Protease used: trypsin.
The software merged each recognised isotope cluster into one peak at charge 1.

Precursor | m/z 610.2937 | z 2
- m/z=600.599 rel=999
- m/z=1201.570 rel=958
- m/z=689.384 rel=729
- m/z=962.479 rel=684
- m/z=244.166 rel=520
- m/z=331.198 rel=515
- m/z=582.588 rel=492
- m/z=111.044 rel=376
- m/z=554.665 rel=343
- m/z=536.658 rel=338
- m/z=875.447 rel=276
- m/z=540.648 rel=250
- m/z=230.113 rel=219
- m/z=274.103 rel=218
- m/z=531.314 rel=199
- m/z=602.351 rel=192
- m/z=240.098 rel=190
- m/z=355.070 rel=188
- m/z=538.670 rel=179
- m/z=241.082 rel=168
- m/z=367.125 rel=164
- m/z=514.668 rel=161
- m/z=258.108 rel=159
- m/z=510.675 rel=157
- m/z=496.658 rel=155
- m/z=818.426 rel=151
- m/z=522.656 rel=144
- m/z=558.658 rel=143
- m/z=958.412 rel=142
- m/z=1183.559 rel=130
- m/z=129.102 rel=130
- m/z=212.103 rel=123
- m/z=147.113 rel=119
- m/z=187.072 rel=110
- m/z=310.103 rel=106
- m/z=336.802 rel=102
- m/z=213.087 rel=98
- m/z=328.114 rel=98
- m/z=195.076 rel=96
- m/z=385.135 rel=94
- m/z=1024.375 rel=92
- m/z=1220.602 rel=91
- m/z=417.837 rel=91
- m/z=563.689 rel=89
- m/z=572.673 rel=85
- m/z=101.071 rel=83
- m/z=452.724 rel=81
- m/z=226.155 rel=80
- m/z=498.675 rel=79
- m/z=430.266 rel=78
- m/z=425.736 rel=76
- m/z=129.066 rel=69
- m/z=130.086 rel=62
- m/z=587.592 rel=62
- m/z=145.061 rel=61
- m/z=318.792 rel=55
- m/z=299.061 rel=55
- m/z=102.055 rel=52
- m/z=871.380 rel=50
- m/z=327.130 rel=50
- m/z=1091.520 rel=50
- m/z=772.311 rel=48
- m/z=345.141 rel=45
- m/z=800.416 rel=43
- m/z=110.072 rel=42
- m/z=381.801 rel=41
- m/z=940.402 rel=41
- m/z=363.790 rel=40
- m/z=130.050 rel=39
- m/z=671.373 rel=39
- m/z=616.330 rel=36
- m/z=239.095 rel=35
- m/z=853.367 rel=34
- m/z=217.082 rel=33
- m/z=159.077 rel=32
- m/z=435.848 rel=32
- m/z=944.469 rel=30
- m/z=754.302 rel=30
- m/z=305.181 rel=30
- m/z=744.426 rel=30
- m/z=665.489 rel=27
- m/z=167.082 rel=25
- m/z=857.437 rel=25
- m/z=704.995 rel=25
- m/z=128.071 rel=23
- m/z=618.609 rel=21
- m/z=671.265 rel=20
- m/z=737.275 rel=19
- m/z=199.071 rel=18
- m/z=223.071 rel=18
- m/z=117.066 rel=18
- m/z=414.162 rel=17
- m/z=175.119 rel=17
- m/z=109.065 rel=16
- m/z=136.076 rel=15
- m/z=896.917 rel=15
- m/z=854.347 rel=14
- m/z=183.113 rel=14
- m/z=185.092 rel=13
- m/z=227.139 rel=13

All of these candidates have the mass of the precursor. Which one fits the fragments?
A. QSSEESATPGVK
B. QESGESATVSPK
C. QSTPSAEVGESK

Final answer: B, QESGESATVSPK. Matching the b and y ions to the spectrum gives 2 for A, 13 for B and 2 for C.

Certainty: 99%
Ion assignments: a(1) at 101.07, Imm-E at 102.06, y(1)-H2O at 129.10, y(1)-NH3 at 130.09, y(1) at 147.11, y(2)-H2O at 226.16, y(2)-NH3 at 227.14, a(2) at 230.11, b(2)-H2O at 240.10, b(2)-NH3 at 241.08, y(2) at 244.17, b(2) at 258.11, int. ESG at 274.10, b(3)-H2O at 327.13, b(3)-NH3 at 328.11, y(3) at 331.20, b(3) at 345.14, b(4)-NH3 at 385.14, y(4) at 430.27, y(5) at 531.31, y(6) at 602.35, b(7)-H2O at 671.27, y(7)-H2O at 671.37, y(7) at 689.38, b(8)-H2O at 772.31, y(8)-H2O at 800.42, y(8) at 818.43, y(9)-H2O at 857.44, b(9)-H2O at 871.38, y(9) at 875.45, y(10)-H2O at 944.47, b(10)-H2O at 958.41, y(10) at 962.48, y(11) at 1091.52